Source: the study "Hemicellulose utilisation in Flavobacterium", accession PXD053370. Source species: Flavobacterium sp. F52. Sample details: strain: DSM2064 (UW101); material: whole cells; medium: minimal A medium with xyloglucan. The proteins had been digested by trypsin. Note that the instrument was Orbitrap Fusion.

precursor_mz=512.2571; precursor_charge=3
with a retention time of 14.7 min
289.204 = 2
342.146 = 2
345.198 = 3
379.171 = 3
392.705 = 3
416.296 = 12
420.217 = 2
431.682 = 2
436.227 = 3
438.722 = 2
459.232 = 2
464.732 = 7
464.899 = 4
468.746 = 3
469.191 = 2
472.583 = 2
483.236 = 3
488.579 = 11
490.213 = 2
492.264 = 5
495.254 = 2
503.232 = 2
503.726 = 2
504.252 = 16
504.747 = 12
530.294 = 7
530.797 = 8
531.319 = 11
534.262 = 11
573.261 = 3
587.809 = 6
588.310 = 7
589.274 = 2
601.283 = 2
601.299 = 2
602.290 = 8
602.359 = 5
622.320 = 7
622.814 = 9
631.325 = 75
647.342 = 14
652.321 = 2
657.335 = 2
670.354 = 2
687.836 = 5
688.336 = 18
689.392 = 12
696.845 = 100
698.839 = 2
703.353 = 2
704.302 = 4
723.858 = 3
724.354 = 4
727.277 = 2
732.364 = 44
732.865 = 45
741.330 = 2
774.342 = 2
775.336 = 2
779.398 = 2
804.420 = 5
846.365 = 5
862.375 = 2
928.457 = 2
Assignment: AAMSDRVDSADKLR
Estimated probability: 0.99
Modified residues: none | Chemical formula: C61H107N21O23S | Explained intensity: 73% | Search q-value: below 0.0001 | Observed mass: 1533.749 Da
Annotated peaks:
289.204 = 2 "?"
342.146 = 2 "?"
345.198 = 3 "y6^2"
379.171 = 3 "?"
392.705 = 3 "?"
416.296 = 12 "y3"
420.217 = 2 "?"
431.682 = 2 "?"
436.227 = 3 "?"
438.722 = 2 "?"
459.232 = 2 "?"
464.732 = 7 "?"
464.899 = 4 "y12^3"
468.746 = 3 "?"
469.191 = 2 "?"
472.583 = 2 "?"
483.236 = 3 "?"
488.579 = 11 "y13^3"
490.213 = 2 "?"
492.264 = 5 "?"
495.254 = 2 "?"
503.232 = 2 "?"
503.726 = 2 "?"
504.252 = 16 "?"
504.747 = 12 "?"
530.294 = 7 "y9^2"
530.797 = 8 "y9^2 isotope"
531.319 = 11 "y4"
534.262 = 11 "?"
573.261 = 3 "?"
587.809 = 6 "y10^2"
588.310 = 7 "y10^2 isotope"
589.274 = 2 "?"
601.283 = 2 "?"
601.299 = 2 "?"
602.290 = 8 "?"
602.359 = 5 "y5"
622.320 = 7 "y11-H2O^2"
622.814 = 9 "y11-NH3^2"
631.325 = 75 "y11^2"
647.342 = 14 "?"
652.321 = 2 "?"
657.335 = 2 "?"
670.354 = 2 "?"
687.836 = 5 "y12-H2O^2"
688.336 = 18 "y12-NH3^2"
689.392 = 12 "y6"
696.845 = 100 "y12^2"
698.839 = 2 "?"
703.353 = 2 "?"
704.302 = 4 "?"
723.858 = 3 "y13-NH3^2"
724.354 = 4 "y13-NH3^2 isotope"
727.277 = 2 "?"
732.364 = 44 "y13^2"
732.865 = 45 "y13^2 isotope"
741.330 = 2 "?"
774.342 = 2 "?"
775.336 = 2 "?"
779.398 = 2 "?"
804.420 = 5 "y7"
846.365 = 5 "b8"
862.375 = 2 "?"
928.457 = 2 "?"